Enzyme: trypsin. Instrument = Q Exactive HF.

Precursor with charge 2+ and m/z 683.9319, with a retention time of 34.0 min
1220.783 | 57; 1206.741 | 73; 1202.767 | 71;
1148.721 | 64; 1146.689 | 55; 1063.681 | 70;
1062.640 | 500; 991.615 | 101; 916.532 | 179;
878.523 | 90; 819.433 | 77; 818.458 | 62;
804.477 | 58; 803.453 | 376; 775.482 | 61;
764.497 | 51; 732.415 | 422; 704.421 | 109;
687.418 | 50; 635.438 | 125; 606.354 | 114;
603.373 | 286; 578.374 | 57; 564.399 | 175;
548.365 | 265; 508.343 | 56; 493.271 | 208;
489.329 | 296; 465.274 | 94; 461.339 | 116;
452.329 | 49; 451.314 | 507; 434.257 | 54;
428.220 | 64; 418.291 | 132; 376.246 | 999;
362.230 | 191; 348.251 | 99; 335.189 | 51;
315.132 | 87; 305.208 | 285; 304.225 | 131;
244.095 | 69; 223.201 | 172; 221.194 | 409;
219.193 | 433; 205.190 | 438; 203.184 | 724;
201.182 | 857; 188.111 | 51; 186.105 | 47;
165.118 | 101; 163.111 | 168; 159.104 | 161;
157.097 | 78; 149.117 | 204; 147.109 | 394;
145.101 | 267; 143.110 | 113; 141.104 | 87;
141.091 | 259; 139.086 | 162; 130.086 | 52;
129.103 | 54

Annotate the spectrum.
ion	m/z
y1 +K(itraq8)	451.314
y2 +L	564.399
y3 +A	635.438
y5 +NE	878.523
y6 +L	991.615
b1 +(itraq8)-A	376.246
b2 +L	489.329
b3 +N	603.373
b4 +E	732.415
b5 +A	803.453
b6 +L	916.532
a1	348.251
a2	461.339
a4	704.421
whole tag	305.208

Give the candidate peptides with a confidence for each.
(itraq8)-ALNEALK(itraq8), strong

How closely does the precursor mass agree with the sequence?
m/z (calc) = 683.9293; error = +3.7 ppm.